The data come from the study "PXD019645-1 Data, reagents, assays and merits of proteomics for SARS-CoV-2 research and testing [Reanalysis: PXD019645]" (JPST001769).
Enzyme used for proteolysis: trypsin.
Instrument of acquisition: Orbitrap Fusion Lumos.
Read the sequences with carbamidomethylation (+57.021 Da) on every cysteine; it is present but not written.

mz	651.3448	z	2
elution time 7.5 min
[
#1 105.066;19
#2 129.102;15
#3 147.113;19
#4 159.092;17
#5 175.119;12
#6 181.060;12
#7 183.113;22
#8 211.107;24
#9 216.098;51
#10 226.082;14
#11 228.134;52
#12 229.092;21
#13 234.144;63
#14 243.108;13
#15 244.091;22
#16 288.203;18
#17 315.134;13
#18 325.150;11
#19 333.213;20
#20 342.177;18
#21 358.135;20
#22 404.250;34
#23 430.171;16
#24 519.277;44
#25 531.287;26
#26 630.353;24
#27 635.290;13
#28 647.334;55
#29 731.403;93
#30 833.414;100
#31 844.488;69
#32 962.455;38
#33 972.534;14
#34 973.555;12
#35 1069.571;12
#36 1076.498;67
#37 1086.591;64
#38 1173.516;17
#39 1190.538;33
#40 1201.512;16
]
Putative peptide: SQNQLTVNELR (confidence 99%)
Formula: C53H92N18O20
Calculated monoisotopic mass: 1300.6735 Da
Precursor mass error: +1.2 ppm
Intensity explained: 30%
Backbone bonds with an ion: 7 of 10
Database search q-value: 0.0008
Order not fixed by the main ion series: S1-Q2, N3-Q4, N8-E9
Peak assignments: y1 (175.119); b2 (216.098); y2 (288.203); y4 (531.287); y5 (630.353); y6 (731.403); y7 (844.488); y9-NH3 (1069.571); y9 (1086.591)